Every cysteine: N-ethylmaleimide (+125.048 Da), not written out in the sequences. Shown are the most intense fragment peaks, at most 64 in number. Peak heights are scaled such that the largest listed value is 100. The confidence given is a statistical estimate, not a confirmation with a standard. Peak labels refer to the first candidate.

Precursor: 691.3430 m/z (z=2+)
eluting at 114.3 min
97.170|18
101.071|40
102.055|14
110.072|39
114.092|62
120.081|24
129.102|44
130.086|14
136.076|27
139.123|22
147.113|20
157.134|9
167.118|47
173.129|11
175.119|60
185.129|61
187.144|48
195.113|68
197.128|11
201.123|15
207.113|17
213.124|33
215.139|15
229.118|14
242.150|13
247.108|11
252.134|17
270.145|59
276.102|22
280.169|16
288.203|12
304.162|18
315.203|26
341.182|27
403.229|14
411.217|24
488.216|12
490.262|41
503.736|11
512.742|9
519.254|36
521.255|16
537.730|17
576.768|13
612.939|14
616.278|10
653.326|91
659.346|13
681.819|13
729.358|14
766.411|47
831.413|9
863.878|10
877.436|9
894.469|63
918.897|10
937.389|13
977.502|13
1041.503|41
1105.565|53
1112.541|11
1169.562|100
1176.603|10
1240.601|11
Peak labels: [(175.119, "y1"), (304.162, "y2"), (403.229, "y3"), (490.262, "y4"), (653.326, "y5"), (766.411, "y6"), (894.469, "y7"), (1041.503, "y8"), (521.255, "y8 2+"), (1112.541, "y9"), (1169.562, "y10"), (1240.601, "y11"), (213.124, "b2"), (270.145, "b3"), (341.182, "b4"), (488.216, "b5"), (616.278, "b6"), (729.358, "b7"), (877.436, "y7-NH3"), (977.502, "y8-CH4SO"), (512.742, "y8-NH3 2+"), (1105.565, "y10-CH4SO"), (576.768, "y10-NH3 2+"), (1176.603, "y11-CH4SO"), (195.113, "b2-H2O"), (252.134, "b3-H2O"), (114.092, "a1"), (185.129, "a2"), (242.150, "a3"), (659.346, "p-CH4SO 2+"), (201.123, "int(VE-CO)"), (229.118, "int(VE)"), (276.102, "int(M[Oxidation]Q)"), (101.071, "imm Q"), (102.055, "imm E"), (136.076, "imm Y")]
Best match: [Acetyl]-VAGAM[Oxidation]QLYSVER [probable]
Mods: acetylation on the N-terminus and oxidation on M5 | Elemental formula: C59H96N16O20S | Calculated mass: 1380.6708 Da | Precursor error: +0.5 ppm | Intensity explained: 67% | Cleavages seen: 11 of 11 | Species: Drosophila melanogaster | Neutral mass: 1380.671 Da

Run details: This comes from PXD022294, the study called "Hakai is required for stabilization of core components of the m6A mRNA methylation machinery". Taxon: Drosophila melanogaster. Conditions of this sample: strain: S2R+; material: cells; genotype: control knockdown (lacZ dsRNA). Protease for the digest: trypsin. Instrument: Q Exactive Plus; fragmentation: HCD.